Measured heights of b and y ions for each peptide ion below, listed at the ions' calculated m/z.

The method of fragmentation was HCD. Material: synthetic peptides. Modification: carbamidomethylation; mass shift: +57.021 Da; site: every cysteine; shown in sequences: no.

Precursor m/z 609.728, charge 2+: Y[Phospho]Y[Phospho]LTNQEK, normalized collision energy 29
147.113	17	y_1
276.155	13	y_2
404.214	12	y_3
487.067	100	b_2
518.257	42	y_4
600.151	22	b_3
619.305	78	y_5
701.198	12	b_4
732.389	85	y_6
943.300	3	b_6
975.418	24	y_7

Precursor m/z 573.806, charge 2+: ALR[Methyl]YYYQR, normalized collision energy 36
175.119	64	y_1
185.128	13	b_2
355.245	6	b_3
466.241	21	y_3
518.309	5	b_4
629.304	38	y_4
681.372	36	b_5
792.367	100	y_5
844.435	32	b_6
972.494	26	b_7

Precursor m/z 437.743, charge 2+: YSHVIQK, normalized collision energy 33
147.113	61	y_1
244.166	1	y_4++
251.103	13	b_2
275.171	31	y_2
312.695	78	y_5++
356.211	50	y_6++
388.162	100	b_3
388.255	54	y_3
487.230	67	b_4
487.324	50	y_4
600.314	25	b_5
624.383	30	y_5
711.415	29	y_6
728.373	4	b_6

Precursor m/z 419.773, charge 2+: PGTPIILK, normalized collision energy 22
147.113	30	y_1
155.081	34	b_2
256.129	44	b_3
260.197	25	y_2
292.213	4	y_5++
342.736	4	y_6++
373.281	10	y_3
466.266	15	b_5
486.365	4	y_4
579.350	26	b_6
583.418	80	y_5
684.465	40	y_6
692.434	14	b_7
741.487	100	y_7

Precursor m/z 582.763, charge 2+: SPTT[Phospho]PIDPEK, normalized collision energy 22
147.113	14	y_1
185.092	10	b_2
286.140	6	b_3
373.208	100	y_3
467.154	14	b_4
488.235	15	y_4
490.720	17	y_8++
539.247	24	y_9++
677.291	6	b_6
698.372	53	y_6
792.318	85	b_7
879.386	10	y_7
980.434	21	y_8

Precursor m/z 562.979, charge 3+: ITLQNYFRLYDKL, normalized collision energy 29
132.102	4	y_1
215.139	33	b_2
260.197	14	y_2
375.224	7	y_3
477.774	5	y_7++
616.327	21	y_9++
680.356	48	y_10++
736.898	100	y_11++
778.417	10	b_12++
787.422	94	y_12++
807.472	4	y_6
1117.604	8	y_8
1231.647	11	y_9

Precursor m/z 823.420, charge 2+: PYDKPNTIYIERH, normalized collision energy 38
156.077	100	y_1
261.123	16	b_2
312.178	10	y_2
376.150	41	b_3
441.220	5	y_3
504.245	8	b_4
554.305	6	y_4
635.849	6	y_10++
717.368	12	y_5
830.452	9	y_6
931.500	12	y_7
1045.542	12	y_8
1142.595	89	y_9
1270.690	8	y_10
1385.717	7	y_11
1490.764	6	b_12

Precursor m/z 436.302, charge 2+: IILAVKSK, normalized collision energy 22
227.175	45	b_2
234.145	2	y_2
323.218	10	y_6++
340.259	6	b_3
362.240	3	y_3
379.760	7	y_7++
411.297	2	b_4
461.308	6	y_4
532.345	19	y_5
645.429	100	y_6
758.513	8	y_7

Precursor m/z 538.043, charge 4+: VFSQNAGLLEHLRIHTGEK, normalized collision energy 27
147.113	2	y_1
247.144	22	b_2
434.225	3	y_4
444.918	6	y_11+++
501.619	7	y_13+++
525.298	6	y_14+++
545.809	13	y_9++
563.313	10	y_15+++
576.278	2	b_5
605.999	7	y_16+++
606.332	3	b_16+++
610.331	20	y_10++
635.010	66	y_17+++
666.873	32	y_11++
684.032	33	y_18+++
684.367	22	y_6
723.415	11	y_12++
751.926	82	y_13++
787.444	32	y_14++
844.466	100	y_15++
908.495	3	y_16++
908.995	6	b_16++
952.011	3	y_17++

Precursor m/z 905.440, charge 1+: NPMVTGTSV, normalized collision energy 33
205.118	4	y_2
212.103	61	b_2
306.166	2	y_3
343.143	100	b_3
442.212	32	b_4
464.235	5	y_5
543.260	7	b_5
563.304	3	y_6
600.281	4	b_6
701.329	3	b_7
791.397	4	y_8

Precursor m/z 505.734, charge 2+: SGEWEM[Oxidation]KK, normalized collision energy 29
145.061	67	b_2
147.113	30	y_1
274.103	51	b_3
275.208	15	y_2
369.186	26	y_5++
422.243	24	y_3
433.707	27	y_6++
460.183	5	b_4
462.218	74	y_7++
551.286	43	y_4
589.225	7	b_5
737.365	100	y_5
866.408	23	y_6
923.429	9	y_7

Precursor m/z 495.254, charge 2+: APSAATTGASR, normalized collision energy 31
169.097	23	b_2
256.129	21	b_3
327.166	20	b_4
390.210	14	y_4
398.203	9	b_5
459.736	100	y_10++
491.257	22	y_5
592.305	48	y_6
663.342	50	y_7
734.379	30	y_8
821.411	81	y_9
918.464	5	y_10

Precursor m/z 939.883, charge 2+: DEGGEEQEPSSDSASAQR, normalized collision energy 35
175.119	7	y_1
245.077	6	b_2
302.098	3	b_3
303.178	4	y_2
359.120	4	b_4
374.215	5	y_3
461.247	9	y_4
488.162	7	b_5
503.233	3	y_10++
532.284	4	y_5
617.205	7	b_6
619.316	23	y_6
734.343	5	y_7
745.263	4	b_7
821.375	8	y_8
874.306	4	b_8
908.407	7	y_9
1005.460	100	y_10
1134.502	18	y_11
1262.561	6	y_12
1391.603	3	y_13